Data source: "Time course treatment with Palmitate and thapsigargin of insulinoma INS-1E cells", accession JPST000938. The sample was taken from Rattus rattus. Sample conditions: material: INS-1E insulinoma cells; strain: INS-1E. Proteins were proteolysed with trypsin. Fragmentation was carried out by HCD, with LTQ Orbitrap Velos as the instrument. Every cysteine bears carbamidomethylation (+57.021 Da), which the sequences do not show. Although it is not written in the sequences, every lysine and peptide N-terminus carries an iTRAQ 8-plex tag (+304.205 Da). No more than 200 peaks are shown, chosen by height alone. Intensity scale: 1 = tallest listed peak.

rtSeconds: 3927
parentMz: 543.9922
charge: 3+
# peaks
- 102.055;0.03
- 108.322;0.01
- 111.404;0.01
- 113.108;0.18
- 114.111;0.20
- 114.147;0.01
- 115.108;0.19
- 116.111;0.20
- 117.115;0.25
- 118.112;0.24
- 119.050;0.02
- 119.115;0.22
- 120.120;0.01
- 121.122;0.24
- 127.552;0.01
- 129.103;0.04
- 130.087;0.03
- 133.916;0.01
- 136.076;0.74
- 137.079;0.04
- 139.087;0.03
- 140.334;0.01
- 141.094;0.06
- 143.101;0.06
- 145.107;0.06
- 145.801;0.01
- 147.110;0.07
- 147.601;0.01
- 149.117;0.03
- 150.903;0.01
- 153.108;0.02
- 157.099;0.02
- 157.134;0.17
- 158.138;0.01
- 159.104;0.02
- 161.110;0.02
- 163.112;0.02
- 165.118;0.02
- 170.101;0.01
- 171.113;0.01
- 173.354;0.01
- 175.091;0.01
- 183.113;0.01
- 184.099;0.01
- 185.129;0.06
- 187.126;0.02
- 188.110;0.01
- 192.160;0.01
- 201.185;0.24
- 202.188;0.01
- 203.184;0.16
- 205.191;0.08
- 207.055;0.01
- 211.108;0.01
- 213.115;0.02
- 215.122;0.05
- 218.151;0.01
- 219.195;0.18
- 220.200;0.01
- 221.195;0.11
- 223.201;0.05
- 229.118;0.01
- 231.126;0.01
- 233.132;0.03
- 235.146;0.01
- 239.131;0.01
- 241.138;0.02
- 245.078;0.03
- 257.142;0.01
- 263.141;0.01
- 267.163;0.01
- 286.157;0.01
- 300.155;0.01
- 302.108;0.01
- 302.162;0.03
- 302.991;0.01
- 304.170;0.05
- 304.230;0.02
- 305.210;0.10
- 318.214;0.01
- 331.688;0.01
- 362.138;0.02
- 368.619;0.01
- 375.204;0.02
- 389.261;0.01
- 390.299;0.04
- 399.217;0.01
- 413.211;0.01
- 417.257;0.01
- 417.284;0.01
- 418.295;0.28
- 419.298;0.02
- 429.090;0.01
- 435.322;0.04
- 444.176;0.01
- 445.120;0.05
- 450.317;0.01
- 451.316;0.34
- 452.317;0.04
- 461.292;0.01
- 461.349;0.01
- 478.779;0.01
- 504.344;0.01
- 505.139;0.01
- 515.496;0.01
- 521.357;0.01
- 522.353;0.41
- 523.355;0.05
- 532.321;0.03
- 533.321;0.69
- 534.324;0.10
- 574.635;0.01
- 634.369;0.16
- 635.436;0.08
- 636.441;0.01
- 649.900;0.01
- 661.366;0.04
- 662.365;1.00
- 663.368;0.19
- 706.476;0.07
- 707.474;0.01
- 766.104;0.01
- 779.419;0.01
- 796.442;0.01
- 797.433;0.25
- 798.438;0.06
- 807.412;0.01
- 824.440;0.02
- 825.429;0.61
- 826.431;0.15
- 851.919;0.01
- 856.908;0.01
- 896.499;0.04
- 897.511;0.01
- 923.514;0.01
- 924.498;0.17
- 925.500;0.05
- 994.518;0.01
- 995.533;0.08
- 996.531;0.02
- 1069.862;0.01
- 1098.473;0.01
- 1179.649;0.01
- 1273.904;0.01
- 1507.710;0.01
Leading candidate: LDEYVAIAK (almost certain)
Mods: only the fixed ones
Formula: C61[13C]14H124N16[15N]2O21
Mass error: -3.1 ppm
Share of listed intensity explained: 78%
Backbone bonds with an ion: 8 of 8
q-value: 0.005
Measured neutral mass: 1628.955 Da
Explained peaks:
ion	m/z
imm E	102.055
tag reporter	113.108
tag reporter	114.111
tag reporter	115.108
tag reporter	116.111
tag reporter	117.115
tag reporter	118.112
tag reporter	119.115
tag reporter	120.120
tag reporter	121.122
imm Y	136.076
imm Y M+1	137.079
int. AI-CO	157.134
int. AI-CO M+1	158.138
int. VA	171.113
int. AI	185.129
int. YV-CO	235.146
int. DE	245.078
int. YV	263.141
tag ion	305.210
a1+	390.299
b1+	418.295
b1+ M+1	419.298
y1+	451.316
y1+ M+1	452.317
y2-H2O+	504.344
y2+	522.353
y2+ M+1	523.355
b2+	533.321
b2+ M+1	534.324
a3+	634.369
y3+	635.436
y3+ M+1	636.441
b3+	662.365
b3+ M+1	663.368
y4+	706.476
y4+ M+1	707.474
a4+	797.433
a4+ M+1	798.438
b4-H2O+	807.412
b4+	825.429
b4+ M+1	826.431
a5+	896.499
a5+ M+1	897.511
b5+	924.498
b5+ M+1	925.500
b6+	995.533
b6+ M+1	996.531
b8+	1179.649